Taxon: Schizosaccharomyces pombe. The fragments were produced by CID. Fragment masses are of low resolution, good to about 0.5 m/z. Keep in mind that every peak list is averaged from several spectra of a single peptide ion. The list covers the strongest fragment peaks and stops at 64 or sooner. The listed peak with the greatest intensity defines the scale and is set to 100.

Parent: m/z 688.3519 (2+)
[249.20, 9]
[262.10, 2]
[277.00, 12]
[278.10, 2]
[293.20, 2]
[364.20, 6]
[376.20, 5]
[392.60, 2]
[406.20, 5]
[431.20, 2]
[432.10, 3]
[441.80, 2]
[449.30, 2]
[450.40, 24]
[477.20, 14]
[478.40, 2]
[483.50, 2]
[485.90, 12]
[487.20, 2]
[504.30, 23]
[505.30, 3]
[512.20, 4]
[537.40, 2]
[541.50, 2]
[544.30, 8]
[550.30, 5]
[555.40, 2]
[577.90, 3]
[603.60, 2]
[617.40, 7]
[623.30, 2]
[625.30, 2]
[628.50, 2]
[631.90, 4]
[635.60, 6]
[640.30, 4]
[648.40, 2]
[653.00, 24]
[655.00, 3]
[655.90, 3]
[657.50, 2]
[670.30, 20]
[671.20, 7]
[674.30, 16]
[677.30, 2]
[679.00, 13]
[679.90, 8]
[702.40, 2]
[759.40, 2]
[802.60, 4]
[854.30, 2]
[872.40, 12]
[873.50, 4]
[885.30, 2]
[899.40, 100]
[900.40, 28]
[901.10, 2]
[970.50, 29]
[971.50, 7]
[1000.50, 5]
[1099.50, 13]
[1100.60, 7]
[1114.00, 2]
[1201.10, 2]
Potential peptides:
- IYEAPQGIQNSR (0.99)
Modifications: none
Explained intensity: 69%
Bond coverage: 9 of 11
From protein: Ribosome biogenesis protein tsr1 (tsr1, O13956)
Stretches of unproven order: P5-Q6, S11-R12
Ions assigned: 899.40 [y8] | 970.50 [y9] | 900.40 [y8+i] | 450.40 [y8(2+)] | 504.30 [y4] | 674.30 [y6] | 477.20 [b4] | 1099.50 [y10] | 277.00 [b2] | 485.90 [y9(2+)] | 872.40 [b8] | 249.20 [a2] | 971.50 [y9+i] | 617.40 [y5] | 1100.60 [y10+i] | 376.20 [y3] | 406.20 [b3] | 1000.50 [b9] | 550.30 [y10(2+)] | 631.90 [y11(2+)] | 873.50 [b8+i] | 505.30 [y4+i] | 449.30 [a4] | 487.20 [y4-NH3] | 759.40 [b7] | 478.40 [b4+i] | 702.40 [b6] | 262.10 [y2]